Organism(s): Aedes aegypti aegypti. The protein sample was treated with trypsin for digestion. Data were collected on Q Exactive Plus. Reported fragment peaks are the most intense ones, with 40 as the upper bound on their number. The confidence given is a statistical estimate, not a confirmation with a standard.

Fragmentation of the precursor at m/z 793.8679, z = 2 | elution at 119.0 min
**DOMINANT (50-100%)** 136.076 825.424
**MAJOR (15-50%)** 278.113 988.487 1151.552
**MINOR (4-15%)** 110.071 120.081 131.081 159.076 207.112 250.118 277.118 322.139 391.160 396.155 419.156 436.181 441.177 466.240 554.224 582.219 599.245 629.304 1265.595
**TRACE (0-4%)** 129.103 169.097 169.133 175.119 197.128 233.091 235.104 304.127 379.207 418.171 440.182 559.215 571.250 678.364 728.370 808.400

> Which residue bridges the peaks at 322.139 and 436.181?
For a gap of 114.042, the match is asparagine (N), with residue mass 114.043.

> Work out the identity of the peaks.
  175.119 y1 +R
  379.207 y3 +FG
  466.240 y4 +S
  629.304 y5 +Y
  728.370 y6 +V
  825.424 y7 +P
  988.487 y8 +Y
  1151.552 y9 +Y
  1265.595 y10 +N
  159.076 b2 +SA
  322.139 b3 +Y
  436.181 b4 +N
  599.245 b5 +Y
  808.400 y7-NH3
  304.127 b3-H2O
  418.171 b4-H2O
  419.156 b4-NH3
  582.219 b5-NH3
  131.081 a2
  571.250 a5
  169.133 PV-CO internal
  197.128 PV internal
  250.118 YN-CO internal
  278.113 YN internal
  441.177 YNY internal
  120.081 immonium F
  136.076 immonium Y

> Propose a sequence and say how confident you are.
SAYNYYPVYSFGR - 99%

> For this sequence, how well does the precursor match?
By calculation the m/z is 793.8673, which means an error of +0.7 ppm.

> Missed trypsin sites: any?
No missed cleavages.